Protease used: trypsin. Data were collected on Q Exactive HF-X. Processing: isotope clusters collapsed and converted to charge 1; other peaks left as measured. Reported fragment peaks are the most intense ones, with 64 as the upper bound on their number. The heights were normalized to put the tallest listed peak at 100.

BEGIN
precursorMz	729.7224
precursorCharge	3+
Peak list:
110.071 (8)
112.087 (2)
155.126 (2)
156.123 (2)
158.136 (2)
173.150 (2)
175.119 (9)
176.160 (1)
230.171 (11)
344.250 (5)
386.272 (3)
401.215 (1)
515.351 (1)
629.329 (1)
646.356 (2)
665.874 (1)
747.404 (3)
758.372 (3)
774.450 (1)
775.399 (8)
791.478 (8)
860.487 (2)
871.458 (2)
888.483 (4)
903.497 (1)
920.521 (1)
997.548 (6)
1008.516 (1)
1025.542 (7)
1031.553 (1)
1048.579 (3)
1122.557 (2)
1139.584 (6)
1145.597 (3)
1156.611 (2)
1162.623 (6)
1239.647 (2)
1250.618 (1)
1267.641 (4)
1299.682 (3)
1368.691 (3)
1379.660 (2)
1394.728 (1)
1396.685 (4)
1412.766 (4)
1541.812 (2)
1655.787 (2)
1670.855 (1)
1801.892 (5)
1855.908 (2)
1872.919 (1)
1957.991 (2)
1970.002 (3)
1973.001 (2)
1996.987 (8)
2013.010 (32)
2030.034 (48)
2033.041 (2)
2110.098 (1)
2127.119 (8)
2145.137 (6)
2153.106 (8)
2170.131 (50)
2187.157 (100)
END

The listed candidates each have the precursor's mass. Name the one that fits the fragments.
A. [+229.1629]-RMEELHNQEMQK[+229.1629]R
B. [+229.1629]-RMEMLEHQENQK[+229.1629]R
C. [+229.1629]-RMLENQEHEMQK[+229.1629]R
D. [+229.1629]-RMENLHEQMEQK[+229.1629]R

Option A. Matches among the b and y ions: 19 for A, 8 for B, 10 for C and 12 for D.

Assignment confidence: 99%
Ions assigned: 110.071 is imm(H), 112.087 is imm(R-NH3), 175.119 is y1, 230.171 is whole tag, 386.272 is b1, 515.351 is y2-NH3, 629.329 is b3-NH3, 646.356 is b3, 747.404 is a4, 758.372 is b4-NH3, 774.450 is y4-NH3, 775.399 is b4, 791.478 is y4, 860.487 is a5, 871.458 is b5-NH3, 888.483 is b5, 903.497 is y5-NH3, 920.521 is y5, 997.548 is a6, 1008.516 is b6-NH3, 1025.542 is b6, 1031.553 is y6-NH3, 1048.579 is y6, 1122.557 is b7-NH3, 1139.584 is b7, 1145.597 is y7-NH3, 1162.623 is y7, 1239.647 is a8, 1250.618 is b8-NH3, 1267.641 is b8, 1299.682 is y8, 1368.691 is a9, 1379.660 is b9-NH3, 1396.685 is b9, 1412.766 is y9, 1541.812 is y10, 1655.787 is b11, 1670.855 is y11, 1801.892 is y12, 2187.157 is precursor